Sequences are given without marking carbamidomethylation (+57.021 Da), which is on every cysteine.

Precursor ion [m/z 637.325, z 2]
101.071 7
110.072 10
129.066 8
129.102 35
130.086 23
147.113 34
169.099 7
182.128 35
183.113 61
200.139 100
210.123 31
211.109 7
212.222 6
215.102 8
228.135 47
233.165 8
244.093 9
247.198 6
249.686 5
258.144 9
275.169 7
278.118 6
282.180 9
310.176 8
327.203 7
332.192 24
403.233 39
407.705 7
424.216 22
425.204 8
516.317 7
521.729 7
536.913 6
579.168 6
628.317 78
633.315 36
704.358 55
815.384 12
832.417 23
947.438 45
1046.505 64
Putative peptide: QVVDQATEAGQK [high, 99%]
Modified residues: none
Elemental formula: C52H88N16O21
Calculated mass: 1272.6310 Da
Cleavages seen: 9 of 11
Source protein: Adipogenesis regulatory factor (ADIRF, Q15847)
Position in protein: 30-41
Species: Homo sapiens
Neutral mass: 1272.635 Da
Assigned peaks:
ion	m/z
a1	101.07
internal AG	129.07
y1-H2O	129.10
y1-NH3	130.09
y1	147.11
a2	200.14
b2-H2O	210.12
b2-NH3	211.11
internal VD	215.10
b2	228.14
internal DQ	244.09
y2-NH3	258.14
y2	275.17
b3-NH3	310.18
b3	327.20
y3	332.19
y4	403.23
y8-H2O++	407.71
b4-H2O	424.22
b4-NH3	425.20
prec-H2O++	628.32
y6	633.32
y7	704.36
y8-NH3	815.38
y8	832.42
y9	947.44
y10	1046.51

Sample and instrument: Biological source: Homo sapiens. Recorded for this sample: material: colorectal tissue, microdissected cells (FFPE); clinical group: adenoma. Note that fragmentation was by HCD.